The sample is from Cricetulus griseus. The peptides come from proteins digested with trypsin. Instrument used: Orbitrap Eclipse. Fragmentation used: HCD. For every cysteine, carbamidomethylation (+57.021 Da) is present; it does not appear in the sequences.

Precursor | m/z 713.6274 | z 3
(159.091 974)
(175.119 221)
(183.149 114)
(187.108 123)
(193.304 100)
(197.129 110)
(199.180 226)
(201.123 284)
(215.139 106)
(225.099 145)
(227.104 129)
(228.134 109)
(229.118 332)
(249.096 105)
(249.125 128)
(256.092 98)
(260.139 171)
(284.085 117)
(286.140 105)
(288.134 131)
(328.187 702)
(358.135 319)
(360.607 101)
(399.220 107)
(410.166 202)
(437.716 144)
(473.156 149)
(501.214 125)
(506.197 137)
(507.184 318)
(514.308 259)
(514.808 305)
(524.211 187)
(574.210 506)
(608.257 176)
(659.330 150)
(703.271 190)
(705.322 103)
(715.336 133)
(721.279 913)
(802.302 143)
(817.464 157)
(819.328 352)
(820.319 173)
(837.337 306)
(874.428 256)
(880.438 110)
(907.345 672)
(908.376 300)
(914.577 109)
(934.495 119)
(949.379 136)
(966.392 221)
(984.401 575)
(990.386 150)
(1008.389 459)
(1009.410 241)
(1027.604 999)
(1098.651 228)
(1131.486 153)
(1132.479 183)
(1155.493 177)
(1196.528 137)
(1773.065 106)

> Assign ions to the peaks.
358.135: y3, 473.156: y4, 574.210: y5, 721.279: y6, 907.345: y7, 1008.389: y8, 1155.493: y9, 524.211: b4, 837.337: b7, 984.401: b8, 1131.486: b9, 703.271: y6-H2O, 990.386: y8-H2O, 249.096: b2-NH3, 506.197: b4-H2O, 507.184: b4-NH3, 819.328: b7-H2O, 820.319: b7-NH3, 410.166: b7-H2O^2+, 966.392: b8-H2O, 608.257: b10-NH3^2+, 225.099: int(HS), 227.104: int(EP), 249.125: int(FT), 260.139: int(TW-CO), 288.134: int(TW), 159.091: imm(W), 1132.479: b9 iso1

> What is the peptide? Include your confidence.
QHEEPESFFTWFTDHSD
Posterior probability: 99%

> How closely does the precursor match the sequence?
The m/z calculates to 713.6291, so the error is -2.3 ppm.

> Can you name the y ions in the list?
y3, y4, y5, y6, y7, y8 and y9.

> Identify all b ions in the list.
b4, b7, b8 and b9.